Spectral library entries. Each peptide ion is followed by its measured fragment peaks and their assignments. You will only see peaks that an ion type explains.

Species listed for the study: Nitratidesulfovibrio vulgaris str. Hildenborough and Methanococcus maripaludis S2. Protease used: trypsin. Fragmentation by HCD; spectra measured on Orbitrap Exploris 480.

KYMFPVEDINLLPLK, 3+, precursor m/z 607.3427
<pre>
102.056  13 [Imm-E]
120.081  25 [Imm-F]
129.102  35 [y1-H2O+]
136.076  10 [Imm-Y]
147.114  16 [y1+]
183.150  12 [internal LP-CO]
200.141  8 [internal IN-CO]
211.145  12 [internal LP]
228.135  12 [internal IN]
260.198  9 [y2+]
334.168  11 [b5++]
341.219  8 [internal INL]
357.251  95 [y3+]
423.206  12 [b3+]
441.201  19 [internal PVED]
456.247  7 [internal DINL]
470.337  27 [y4+]
542.280  9 [a4+]
570.275  100 [b4+]
583.418  12 [y5+]
667.325  18 [b5+]
697.463  48 [y6+]
766.399  31 [b6+]
810.540  8 [y7+]
895.451  8 [b7+]
925.570  17 [y8+]
1010.467  50 [b8+]
1054.620  20 [y9+]
1237.592  8 [b10+]
</pre>
Posterior probability: 99%

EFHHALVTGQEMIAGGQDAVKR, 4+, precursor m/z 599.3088
<pre>
101.072  13 [Imm-Q]
104.053  13 [Imm-M]
175.120  16 [y1+]
186.088  14 [internal GQ]
368.184  16 [b6++]
415.729  48 [y8++]
451.248  100 [y9++]
473.321  16 [y4+]
507.790  46 [y10++]
560.783  17 [b10++]
573.311  30 [y11++]
588.355  17 [y5+]
604.265  14 [b5-H2O+]
616.298  15 [b11-H2O++]
622.275  26 [b5+]
625.304  38 [b11++]
637.833  26 [y12++]
717.349  18 [b6-H2O+]
730.375  19 [y14++]
735.360  44 [b6+]
773.429  15 [y7+]
780.897  21 [y15++]
816.422  13 [b7-H2O+]
830.451  69 [y8+]
834.430  32 [b7+]
901.490  84 [y9+]
1014.572  19 [y10+]
</pre>
Posterior probability: 99%

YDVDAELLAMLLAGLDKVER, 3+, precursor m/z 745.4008
<pre>
104.053  9 [Imm-M]
136.076  100 [Imm-Y]
175.120  11 [y1+]
201.088  9 [internal AE]
215.104  9 [internal DV]
279.097  86 [b2+]
316.116  16 [internal DAE]
378.168  9 [b3+]
493.195  12 [b4+]
531.327  16 [y4+]
622.857  11 [y11++]
646.354  10 [y5+]
658.378  21 [y12++]
714.919  26 [y13++]
771.462  23 [y14++]
816.461  61 [y7+]
835.983  19 [y15++]
871.503  25 [y16++]
887.499  71 [y8+]
929.016  41 [y17++]
978.550  29 [y18++]
1000.583  58 [y9+]
1036.068  17 [y19++]
1113.668  33 [y10+]
1244.710  34 [y11+]
1315.747  36 [y12+]
1428.822  11 [y13+]
</pre>
Posterior probability: 99%